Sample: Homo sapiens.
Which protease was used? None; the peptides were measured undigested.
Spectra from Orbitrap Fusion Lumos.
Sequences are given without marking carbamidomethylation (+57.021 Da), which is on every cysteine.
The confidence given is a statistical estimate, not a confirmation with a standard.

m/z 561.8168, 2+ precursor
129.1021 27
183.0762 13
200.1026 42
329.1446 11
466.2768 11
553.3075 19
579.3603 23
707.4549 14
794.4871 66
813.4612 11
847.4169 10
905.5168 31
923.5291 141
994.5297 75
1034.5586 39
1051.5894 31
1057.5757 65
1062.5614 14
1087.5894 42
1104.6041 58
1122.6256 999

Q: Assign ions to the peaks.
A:
129.1021,y1-H2O
183.0762,b2-NH3
200.1026,b2
329.1446,b3
466.2768,y3
553.3075,p-NH3(2+)
579.3603,y4
707.4549,y5
794.4871,y6
813.4612,b7
905.5168,y7-H2O
923.5291,y7
1034.5586,y8-NH3
1051.5894,y8
1122.6256,p

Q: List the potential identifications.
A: AQESKIRYK (very strong, 99%)

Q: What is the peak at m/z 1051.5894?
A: You are looking at y8 at m/z 1051.5894, which corresponds to the last 8 residues (QESKIRYK), charge 1+.